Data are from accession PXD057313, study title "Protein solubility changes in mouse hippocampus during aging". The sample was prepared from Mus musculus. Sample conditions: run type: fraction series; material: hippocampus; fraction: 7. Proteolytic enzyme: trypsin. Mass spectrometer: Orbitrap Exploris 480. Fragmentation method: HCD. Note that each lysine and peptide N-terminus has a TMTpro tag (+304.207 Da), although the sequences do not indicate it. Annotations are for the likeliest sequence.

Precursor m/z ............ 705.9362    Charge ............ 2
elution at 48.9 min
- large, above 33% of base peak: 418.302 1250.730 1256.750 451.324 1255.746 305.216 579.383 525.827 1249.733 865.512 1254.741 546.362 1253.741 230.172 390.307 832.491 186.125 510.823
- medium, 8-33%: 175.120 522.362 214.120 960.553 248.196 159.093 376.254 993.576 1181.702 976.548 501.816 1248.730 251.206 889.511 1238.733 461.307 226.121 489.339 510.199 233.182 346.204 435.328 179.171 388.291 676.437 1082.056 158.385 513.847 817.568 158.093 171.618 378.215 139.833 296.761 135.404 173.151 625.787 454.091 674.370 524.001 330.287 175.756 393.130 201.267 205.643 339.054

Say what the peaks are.
y1 = 451.324 | y2 = 522.362 | y3 = 579.383 | y6 = 865.512 | y7 = 993.576 | b1 = 418.302 | b2 = 546.362 | b5 = 832.491 | b6 = 889.511 | b7 = 960.553 | y7-NH3 = 976.548 | a1 = 390.307 | intact tag = 305.216

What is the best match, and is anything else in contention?
LQGTQGAK
Reliability: 95%

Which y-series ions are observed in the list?
y1, y2, y3, y6 and y7.

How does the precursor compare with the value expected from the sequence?
Calculated m/z: 705.9317; error: +6.4 ppm.

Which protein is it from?
Serine/threonine-protein phosphatase 2A 56 kDa regulatory subunit beta isoform (Ppp2r5b, Q6PD28), residues 472 to 479.

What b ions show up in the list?
b1, b2, b5, b6 and b7.